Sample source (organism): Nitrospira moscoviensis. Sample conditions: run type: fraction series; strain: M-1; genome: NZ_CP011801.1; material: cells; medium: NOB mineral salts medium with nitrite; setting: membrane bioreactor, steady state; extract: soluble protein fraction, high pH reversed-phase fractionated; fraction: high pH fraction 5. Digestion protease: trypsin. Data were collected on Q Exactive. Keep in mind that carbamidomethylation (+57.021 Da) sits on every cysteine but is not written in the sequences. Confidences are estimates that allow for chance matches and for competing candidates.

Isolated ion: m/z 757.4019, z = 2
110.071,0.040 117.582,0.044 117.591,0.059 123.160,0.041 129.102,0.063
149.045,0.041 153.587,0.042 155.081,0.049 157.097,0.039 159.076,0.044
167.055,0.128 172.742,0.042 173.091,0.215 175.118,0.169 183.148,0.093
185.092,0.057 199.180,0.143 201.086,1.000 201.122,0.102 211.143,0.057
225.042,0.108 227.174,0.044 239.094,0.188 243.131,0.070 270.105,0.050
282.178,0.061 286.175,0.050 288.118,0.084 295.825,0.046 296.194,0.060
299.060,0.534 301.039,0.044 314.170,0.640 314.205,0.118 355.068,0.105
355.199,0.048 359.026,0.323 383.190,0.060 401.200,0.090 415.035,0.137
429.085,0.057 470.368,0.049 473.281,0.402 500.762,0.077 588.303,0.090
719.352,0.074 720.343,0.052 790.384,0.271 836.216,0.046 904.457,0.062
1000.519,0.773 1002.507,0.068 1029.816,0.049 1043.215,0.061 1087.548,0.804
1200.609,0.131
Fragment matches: b2 (201.086), y10 (1087.548), y9 (1000.519), b3 (314.170), y4 (473.281), y7 (790.384), a2 (173.091), y1 (175.118), internal LI-CO (199.180), internal LIS (314.205), internal IS (201.122), internal PI-CO (183.148), y5 (588.303), y9^2 (500.762), y6 (719.352), internal EL (243.131), internal PIA (282.178), internal LIS-H2O (296.194), internal SP (185.092), internal PI (211.143), a3 (286.175), internal LI (227.174), internal SP-CO (157.097)
Rank 1: AELISPIAMDQGLR
Posterior probability: 0.99
Also possible: none in contention
Share of listed intensity explained: 64%
Bonds covered: 9 of 13
Protein: Elongation factor Tu (tufB, A0A0K2G9S8)
Protein positions: 368-381
Taxon: Nitrospira moscoviensis
Neutral mass: 1512.789 Da
Residues the ladder does not order: A1-E2, P6-I7, Q11-L13